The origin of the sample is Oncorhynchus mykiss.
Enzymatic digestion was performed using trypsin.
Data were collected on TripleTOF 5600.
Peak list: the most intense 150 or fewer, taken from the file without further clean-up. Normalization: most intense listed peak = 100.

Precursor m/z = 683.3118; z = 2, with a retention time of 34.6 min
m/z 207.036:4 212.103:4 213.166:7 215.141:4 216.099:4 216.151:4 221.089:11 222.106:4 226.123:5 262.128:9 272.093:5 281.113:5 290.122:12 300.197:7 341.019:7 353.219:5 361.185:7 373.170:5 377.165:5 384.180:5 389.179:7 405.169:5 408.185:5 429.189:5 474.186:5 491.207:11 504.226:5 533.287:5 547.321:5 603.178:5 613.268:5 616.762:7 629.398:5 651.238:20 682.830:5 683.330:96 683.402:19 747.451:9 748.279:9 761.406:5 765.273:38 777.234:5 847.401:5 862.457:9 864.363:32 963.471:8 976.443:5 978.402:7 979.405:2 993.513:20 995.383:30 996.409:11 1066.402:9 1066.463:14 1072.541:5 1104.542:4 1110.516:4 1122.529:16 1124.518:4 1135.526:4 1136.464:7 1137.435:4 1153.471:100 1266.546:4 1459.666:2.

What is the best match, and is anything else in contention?
1. VLSAMVNC[+57.0215]NDDK (prob. 99%)

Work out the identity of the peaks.
377.165 y3+
491.207 y4+
651.238 y5+
765.273 y6+
864.363 y7+
995.383 y8+
1153.471 y10+
1266.546 y11+
300.197 b3+
474.186 y4-NH3+
353.219 b4-H2O+

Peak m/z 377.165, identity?
m/z 377.165, ion y3+, the last 3 residues (DDK), charge 1+.

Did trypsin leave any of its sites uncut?
No missed cleavages.